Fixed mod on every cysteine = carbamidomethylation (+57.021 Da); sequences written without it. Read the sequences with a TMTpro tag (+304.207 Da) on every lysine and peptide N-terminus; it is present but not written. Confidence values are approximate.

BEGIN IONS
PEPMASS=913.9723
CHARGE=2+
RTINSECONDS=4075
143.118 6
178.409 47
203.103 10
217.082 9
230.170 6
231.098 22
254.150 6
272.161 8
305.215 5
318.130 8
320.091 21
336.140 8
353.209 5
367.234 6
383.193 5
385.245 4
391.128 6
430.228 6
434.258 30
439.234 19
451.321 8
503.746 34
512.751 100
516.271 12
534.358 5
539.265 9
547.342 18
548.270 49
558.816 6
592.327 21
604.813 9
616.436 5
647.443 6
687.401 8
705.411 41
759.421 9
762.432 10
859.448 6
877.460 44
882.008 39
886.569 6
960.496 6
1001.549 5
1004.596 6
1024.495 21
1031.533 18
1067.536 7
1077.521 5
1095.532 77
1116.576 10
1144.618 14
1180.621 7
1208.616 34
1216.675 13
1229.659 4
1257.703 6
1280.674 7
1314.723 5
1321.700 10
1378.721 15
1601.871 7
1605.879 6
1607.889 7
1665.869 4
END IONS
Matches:
1) EGTIGDM[+15.9949]AILGITES	firm
Modified residues: oxidation on M7
Molecular formula: C71[13C]7H132N16[15N]2O29S
Monoisotopic mass: 1825.9304 Da
Mass error: -0.2 ppm
Matched intensity: 47%
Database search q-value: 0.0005
Protein match: T-complex protein 1 subunit beta (CCT2, P78371)
Species: Homo sapiens
Observed mass: 1825.930 Da
Specificity: one end was not made by the enzyme
Assignments: y2-H2O 217.082, internal-GTI-H2O 254.150, internal-GTI 272.161, cleaved tag 305.215, y3-H2O 318.130, internal-GDM[+15.9949] 320.091, y3 336.140, internal-LGIT 385.245, internal-GDM[+15.9949]A 391.128, b1 434.258, b3 592.327, b4-H2O 687.401, b4 705.411, b5 762.432, b6-H2O 859.448, b6 877.460, b7-CH4SO 960.496, b7 1024.495, b8-CH4SO 1031.533, a8 1067.536, b8-H2O 1077.521, b8 1095.532, b9-CH4SO 1144.618, a9 1180.621, b9 1208.616, b10-CH4SO 1257.703, b11-CH4SO 1314.723, b10 1321.700, b11 1378.721

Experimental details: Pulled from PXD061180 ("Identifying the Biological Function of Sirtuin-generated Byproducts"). Origin (species): Homo sapiens. Sample details: strain: HCT116; material: cell lysate; extract: soluble fraction after 48-58 °C heat gradient; multiplexed treatments: water control, O-acetyl-ADP-ribose, ADP-ribose, nicotinamide, NAD, AMP (1 mM each). Peptides were produced with trypsin as the protease. Instrument: Orbitrap Fusion Lumos (fragmentation by HCD).